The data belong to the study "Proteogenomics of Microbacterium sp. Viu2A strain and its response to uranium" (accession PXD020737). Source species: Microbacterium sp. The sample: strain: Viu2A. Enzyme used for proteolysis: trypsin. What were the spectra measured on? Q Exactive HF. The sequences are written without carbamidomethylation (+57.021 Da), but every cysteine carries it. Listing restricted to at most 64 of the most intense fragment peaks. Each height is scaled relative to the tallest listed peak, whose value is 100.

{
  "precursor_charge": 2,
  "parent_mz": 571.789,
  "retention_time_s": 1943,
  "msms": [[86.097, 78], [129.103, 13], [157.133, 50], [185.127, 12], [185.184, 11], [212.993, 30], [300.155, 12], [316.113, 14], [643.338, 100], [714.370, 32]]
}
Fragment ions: 643.34 -> y6; 714.37 -> y7 +A; 185.13 -> b2 +LA; 300.16 -> b3 +D; 129.10 -> y1-H2O; 157.13 -> a2; 316.11 -> internal ADE; 86.10 -> L/I immonium
Possible sequences:
  LADEAPGDLNK - probable
Formula: C48H79N13O19; Share of listed intensity explained: 88%; Bond coverage: 4 of 10; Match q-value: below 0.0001; Residues the ladder does not order: L1-A2, P6-K11